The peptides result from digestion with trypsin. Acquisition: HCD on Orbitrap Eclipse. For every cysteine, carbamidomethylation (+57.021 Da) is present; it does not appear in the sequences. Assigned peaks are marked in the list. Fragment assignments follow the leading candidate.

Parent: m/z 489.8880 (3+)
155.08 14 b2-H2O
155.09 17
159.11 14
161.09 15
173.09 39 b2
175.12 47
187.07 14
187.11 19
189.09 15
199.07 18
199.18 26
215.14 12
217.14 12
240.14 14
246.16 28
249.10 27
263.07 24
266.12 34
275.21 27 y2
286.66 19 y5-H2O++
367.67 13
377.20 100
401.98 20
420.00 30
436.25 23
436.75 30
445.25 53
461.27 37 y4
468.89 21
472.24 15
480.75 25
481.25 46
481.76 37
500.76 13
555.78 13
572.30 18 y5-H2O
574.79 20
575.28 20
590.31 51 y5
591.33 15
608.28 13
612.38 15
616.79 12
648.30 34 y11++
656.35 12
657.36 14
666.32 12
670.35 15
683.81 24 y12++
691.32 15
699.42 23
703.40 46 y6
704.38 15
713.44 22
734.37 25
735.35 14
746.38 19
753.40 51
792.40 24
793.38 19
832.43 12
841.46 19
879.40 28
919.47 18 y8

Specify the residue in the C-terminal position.
Lysine, i.e. K.

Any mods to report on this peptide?
Yes. Modification entry: oxidation on M3.

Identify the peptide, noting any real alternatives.
#1 TAM(ox)DNSEIEGEKK - 0.90